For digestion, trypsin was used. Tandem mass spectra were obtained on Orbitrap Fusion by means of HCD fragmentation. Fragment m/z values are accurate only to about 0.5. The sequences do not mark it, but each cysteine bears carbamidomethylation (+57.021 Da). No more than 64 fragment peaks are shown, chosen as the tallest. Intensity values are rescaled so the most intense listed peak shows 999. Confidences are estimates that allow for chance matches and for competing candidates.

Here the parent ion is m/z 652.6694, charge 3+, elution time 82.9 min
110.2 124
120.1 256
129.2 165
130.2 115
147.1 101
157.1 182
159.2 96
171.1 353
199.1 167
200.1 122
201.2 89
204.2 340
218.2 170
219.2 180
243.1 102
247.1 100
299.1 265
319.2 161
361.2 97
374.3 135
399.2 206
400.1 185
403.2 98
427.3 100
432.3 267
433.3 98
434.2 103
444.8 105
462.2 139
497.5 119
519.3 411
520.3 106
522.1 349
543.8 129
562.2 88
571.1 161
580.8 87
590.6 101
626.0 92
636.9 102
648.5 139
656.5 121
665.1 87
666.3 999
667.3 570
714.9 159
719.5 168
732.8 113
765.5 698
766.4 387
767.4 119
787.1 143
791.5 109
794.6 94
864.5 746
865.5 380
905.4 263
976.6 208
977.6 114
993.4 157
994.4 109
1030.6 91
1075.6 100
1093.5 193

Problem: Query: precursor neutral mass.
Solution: Neutral mass: 1954.986 Da; formula: (m/z − 1.00728) × 3.

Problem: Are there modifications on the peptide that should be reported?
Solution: No, there is none to report.

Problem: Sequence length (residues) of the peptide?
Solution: Its length is 19 residues.

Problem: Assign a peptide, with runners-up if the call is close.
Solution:
1. LANYTQMGGGVVVFSLDGK, very high

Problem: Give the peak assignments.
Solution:
- y6, 666.3
- y8, 864.5
- y7, 765.5
- y6 M+1, 667.3
- y5, 519.3
- y7 M+1, 766.4
- y8 M+1, 865.5
- y2, 204.2
- y4, 432.3
- b3, 299.1
- b18^2+, 905.4
- immonium F, 120.1
- a2, 157.1
- b14^2+, 719.5
- y3, 319.2
- b10, 993.4
- b10^2+, 497.5
- b10 M+1, 994.4
- y5 M+1, 520.3
- b13-18^2+, 636.9
- y1, 147.1
- y4 M+1, 433.3

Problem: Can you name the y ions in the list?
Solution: y1, y2, y3, y4, y5, y6, y7 and y8.